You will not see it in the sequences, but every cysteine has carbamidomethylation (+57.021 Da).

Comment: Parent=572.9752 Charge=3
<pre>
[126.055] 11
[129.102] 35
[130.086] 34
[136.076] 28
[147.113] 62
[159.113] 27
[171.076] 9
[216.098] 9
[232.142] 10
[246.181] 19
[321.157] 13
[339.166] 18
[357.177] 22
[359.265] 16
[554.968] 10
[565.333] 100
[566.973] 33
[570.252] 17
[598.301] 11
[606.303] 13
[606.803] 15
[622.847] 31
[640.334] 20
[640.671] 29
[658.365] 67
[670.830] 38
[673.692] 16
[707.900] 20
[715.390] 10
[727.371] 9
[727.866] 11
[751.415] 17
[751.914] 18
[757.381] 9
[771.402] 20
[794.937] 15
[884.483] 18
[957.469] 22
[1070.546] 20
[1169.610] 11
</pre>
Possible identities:
#1 QSSVADTRAELAELVK, probability 0.99
Mods: none; Calculated monoisotopic mass: 1715.9054 Da; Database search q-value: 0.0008; Order not fixed by the main ion series: T7-E13
Peak annotations:
129.102: y1-H2O
130.086: y1-NH3
147.113: y1
216.098: b2
246.181: y2
359.265: y3
565.333: y10 2+
566.973: precursor-H2O 3+
570.252: b6-H2O
606.303: b12-H2O 2+
606.803: b12-NH3 2+
622.847: y11 2+
658.365: y12 2+
670.830: b13-H2O 2+
707.900: y13 2+
727.371: b14-H2O 2+
727.866: b14-NH3 2+
751.415: y14 2+
751.914: y14 2+ 13C
794.937: y15 2+

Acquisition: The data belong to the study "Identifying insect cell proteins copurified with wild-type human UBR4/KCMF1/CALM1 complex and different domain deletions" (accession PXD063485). Organism of origin: Trichoplusia ni. Sample conditions: strain: High Five cells; material: purified recombinant human UBR4/KCMF1/CALM1 complex with copurified insect proteins; extract: HisTrap affinity and size-exclusion purification. Proteins were subjected to digestion with trypsin. The peptide ions were fragmented by HCD; the mass spectrometer was Orbitrap Exploris 480.